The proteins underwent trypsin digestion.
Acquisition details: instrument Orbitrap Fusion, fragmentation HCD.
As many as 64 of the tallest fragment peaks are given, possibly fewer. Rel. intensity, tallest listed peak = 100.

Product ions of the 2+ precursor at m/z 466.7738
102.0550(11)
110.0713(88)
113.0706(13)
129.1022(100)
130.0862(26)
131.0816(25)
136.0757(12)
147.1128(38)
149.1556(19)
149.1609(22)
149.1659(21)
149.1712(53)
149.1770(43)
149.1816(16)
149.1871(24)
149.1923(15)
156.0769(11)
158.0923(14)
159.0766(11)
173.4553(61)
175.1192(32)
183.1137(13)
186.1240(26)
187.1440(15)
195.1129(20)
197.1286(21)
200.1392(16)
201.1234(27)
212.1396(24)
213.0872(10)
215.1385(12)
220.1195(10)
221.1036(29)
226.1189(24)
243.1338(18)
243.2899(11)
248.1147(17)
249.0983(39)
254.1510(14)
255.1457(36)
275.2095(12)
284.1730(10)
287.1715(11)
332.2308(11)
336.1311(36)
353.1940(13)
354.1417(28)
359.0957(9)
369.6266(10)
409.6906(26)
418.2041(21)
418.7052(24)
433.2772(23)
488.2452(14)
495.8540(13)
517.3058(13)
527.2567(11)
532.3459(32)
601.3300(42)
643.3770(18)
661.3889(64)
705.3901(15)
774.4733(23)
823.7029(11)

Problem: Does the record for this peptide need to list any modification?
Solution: No.

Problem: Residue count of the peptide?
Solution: Number of residues: 9.

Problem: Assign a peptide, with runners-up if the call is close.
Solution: GTIEVTGKK
Match confidence: 0.99

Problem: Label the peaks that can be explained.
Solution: 129.1022 y1-18, 661.3889 y6, 147.1128 y1, 532.3459 y5, 130.0862 y1-17, 131.0816 a2, 433.2772 y4, 774.4733 y7, 643.3770 y6-18, 254.1510 b3-18, 275.2095 y2, 159.0766 b2, 287.1715 int(TGK), 332.2308 y3, 102.0550 imm. E